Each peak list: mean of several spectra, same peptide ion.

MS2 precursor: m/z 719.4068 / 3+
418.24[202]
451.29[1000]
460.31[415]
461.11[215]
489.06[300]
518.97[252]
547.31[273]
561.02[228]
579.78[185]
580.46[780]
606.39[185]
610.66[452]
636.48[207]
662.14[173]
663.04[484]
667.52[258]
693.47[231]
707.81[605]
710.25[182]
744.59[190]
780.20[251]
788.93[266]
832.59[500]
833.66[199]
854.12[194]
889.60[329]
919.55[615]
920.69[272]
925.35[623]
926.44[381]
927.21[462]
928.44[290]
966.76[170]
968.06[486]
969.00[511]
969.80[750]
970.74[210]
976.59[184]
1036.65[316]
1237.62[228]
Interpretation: [iTRAQ8plex]-SVDIIGFGSGPELEK[iTRAQ8plex] (firm, 99%)
Chemical formula: C83[13C]14H158N22[15N]2O30; Calculated mass: 2155.1986 Da; Bonds covered: 10 of 14; Protein: Leucine aminopeptidase 2, chloroplastic (LAP2, Q944P7); Protein positions: 239-253; Order not shown by the fragments: S1-D3, P11-E12
What each peak is:
- 451.29: y1
- 580.46: y2
- 919.55: y5
- 832.59: b5
- 663.04: y10²⁺
- 610.66: b10-H2O²⁺
- 460.31: y5²⁺
- 889.60: b6
- 1036.65: b7
- 489.06: y6²⁺
- 547.31: b8²⁺
- 920.69: y5 isotope
- 788.93: b13²⁺
- 518.97: b7²⁺
- 780.20: b13-H2O²⁺
- 693.47: y3
- 561.02: y8²⁺
- 1237.62: b10
- 606.39: b3
- 976.59: y6

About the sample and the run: The origin of the sample is Arabidopsis thaliana. Fragmented by CID. Expect fragment mass errors of up to 0.5 m/z.